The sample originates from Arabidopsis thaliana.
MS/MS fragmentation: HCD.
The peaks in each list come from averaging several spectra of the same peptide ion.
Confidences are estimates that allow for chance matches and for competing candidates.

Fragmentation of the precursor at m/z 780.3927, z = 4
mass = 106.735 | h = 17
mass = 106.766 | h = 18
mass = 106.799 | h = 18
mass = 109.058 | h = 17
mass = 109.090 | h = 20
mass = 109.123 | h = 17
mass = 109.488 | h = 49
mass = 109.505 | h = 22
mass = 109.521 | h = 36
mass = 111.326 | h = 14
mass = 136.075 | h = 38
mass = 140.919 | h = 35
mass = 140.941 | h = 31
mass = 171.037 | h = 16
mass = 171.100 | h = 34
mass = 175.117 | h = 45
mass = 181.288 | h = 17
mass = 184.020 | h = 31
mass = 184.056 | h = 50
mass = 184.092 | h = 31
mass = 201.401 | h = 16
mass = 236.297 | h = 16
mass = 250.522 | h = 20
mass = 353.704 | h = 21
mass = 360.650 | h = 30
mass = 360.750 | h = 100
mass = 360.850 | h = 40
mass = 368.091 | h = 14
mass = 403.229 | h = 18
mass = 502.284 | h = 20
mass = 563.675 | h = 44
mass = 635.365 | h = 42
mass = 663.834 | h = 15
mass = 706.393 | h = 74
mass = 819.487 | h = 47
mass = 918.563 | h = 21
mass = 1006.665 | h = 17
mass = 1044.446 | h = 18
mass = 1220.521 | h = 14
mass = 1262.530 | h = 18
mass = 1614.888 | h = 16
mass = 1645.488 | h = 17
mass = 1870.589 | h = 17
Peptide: [iTRAQ8plex]-TTQALVFGIYDEPM[Oxidation]TGGQC[Carbamidomethyl]NLVVER
Assignment confidence: probable
Modifications: an iTRAQ 8-plex tag on the N-terminus, oxidation on M14 and carbamidomethylation on C19; Explained intensity: 25%; Cleavages seen: 7 of 24; Protein match: Profilin-2 (PRF2, Q42418); Order taken from the database: T1-Q3, F7-L21, V23-E24
Ions assigned: 136.075 imm Y, 175.117 y1, 403.229 y3, 502.284 y4, 635.365 b3, 706.393 b4, 819.487 b5, 918.563 b6